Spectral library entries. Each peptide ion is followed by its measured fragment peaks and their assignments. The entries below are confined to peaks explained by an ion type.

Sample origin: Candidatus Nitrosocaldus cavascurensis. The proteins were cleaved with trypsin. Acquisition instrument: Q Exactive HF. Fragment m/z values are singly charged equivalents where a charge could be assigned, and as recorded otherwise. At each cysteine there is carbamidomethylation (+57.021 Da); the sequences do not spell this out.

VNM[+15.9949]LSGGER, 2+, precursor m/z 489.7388
72.081 19 Imm-V
86.097 4 Imm-L/I
102.055 3 Imm-E
112.087 5 Imm-R-NH3
175.119 15 y(1)
214.119 4 b(2)
361.154 4 b(3)
418.202 4 y(4)
480.736 13 prec-H2O++
505.236 17 y(5)
618.318 11 y(6)
701.356 5 y(7)-CH4SO
978.472 100 prec
Assignment confidence: 99%

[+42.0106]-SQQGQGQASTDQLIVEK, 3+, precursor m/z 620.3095
129.102 45 y(1)-H2O
130.050 16 b(1)
147.113 30 y(1)
186.087 42 int. QG
240.098 100 b(2)-H2O
257.124 35 int. QQ
258.144 25 y(2)-H2O
276.155 32 y(2)
314.146 26 int. QQG
357.176 13 int. DQL
375.223 60 y(3)
386.167 14 b(3)
425.177 22 b(4)-H2O
443.187 16 b(4)
488.307 45 y(4)
601.391 28 y(5)
628.268 15 b(6)
712.424 14 y(6)-NH3
729.448 33 y(6)
844.477 51 y(7)
945.525 49 y(8)
1032.557 58 y(9)
1103.592 47 y(10)
Assignment confidence: 99%

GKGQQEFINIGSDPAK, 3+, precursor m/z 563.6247
120.081 43 Imm-F
129.102 26 y(1)-H2O
147.113 12 y(1)
200.140 17 y(2)-H2O
315.203 74 y(3)
517.262 11 y(5)
574.284 100 y(6)
628.304 16 b(6)
687.366 24 y(7)
775.373 31 b(7)
784.381 13 y(8)-NH3
801.408 39 y(8)
1002.499 20 b(9)
Assignment confidence: 99%

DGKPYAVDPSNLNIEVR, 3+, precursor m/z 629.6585
175.119 34 y(1)
185.092 21 int. PS
200.140 10 int. NL-CO
215.139 42 int. IE-CO
228.134 10 int. NL
233.129 13 int. PY-CO
243.134 30 int. IE
261.123 16 int. PY
274.187 46 y(2)
283.140 15 b(3)-H2O
299.134 15 int. PSN
332.160 32 int. PYA
403.230 40 y(3)
431.229 20 int. PYAV
516.314 44 y(4)
546.255 64 int. PYAVD
613.331 14 y(5)-NH3
632.304 70 b(6)
731.372 52 b(7)
743.440 53 y(6)
840.456 11 y(7)-NH3
846.399 95 b(8)
857.484 82 y(7)
927.491 17 y(8)-NH3
944.516 54 y(8)
1024.542 46 y(9)-NH3
1041.568 100 y(9)
1139.562 19 y(10)-NH3
1144.529 11 b(11)
Assignment confidence: 99%

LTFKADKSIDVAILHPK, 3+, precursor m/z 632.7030
147.113 32 y(1)
187.107 15 int. DV-CO
187.144 35 a(2)
215.103 15 int. DV
215.139 28 b(2)
226.155 23 y(2)-H2O
244.165 100 y(2)
276.170 18 int. FK
344.197 15 b(3)-H2O
364.234 15 int. ILH
381.224 29 y(3)
435.271 25 int. AILH
494.309 28 y(4)
607.392 46 y(5)
676.365 19 b(6)
678.429 97 y(6)
873.482 15 b(8)-H2O
891.491 28 b(8)
892.524 93 y(8)
1119.604 29 b(10)
1289.708 30 b(12)
1402.793 20 b(13)
1406.801 35 y(13)
1515.879 16 b(14)
1534.893 39 y(14)
1681.961 43 y(15)
1783.010 21 y(16)
1896.096 75 prec
Assignment confidence: 99%

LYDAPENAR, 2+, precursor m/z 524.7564
86.097 87 Imm-L/I
136.076 72 Imm-Y
141.102 3 int. AP-CO
169.097 4 int. AP
175.119 13 y(1)
187.072 3 int. DA
249.160 69 a(2)
251.103 3 int. YD-CO
277.155 13 b(2)
279.098 7 int. YD
293.651 6 y(5)++
350.134 4 int. YDA
360.200 7 y(3)
392.182 28 b(3)
489.240 3 y(4)
569.268 5 y(5)-NH3
586.294 72 y(5)
657.332 62 y(6)
772.358 100 y(7)
935.422 25 y(8)
Assignment confidence: 99%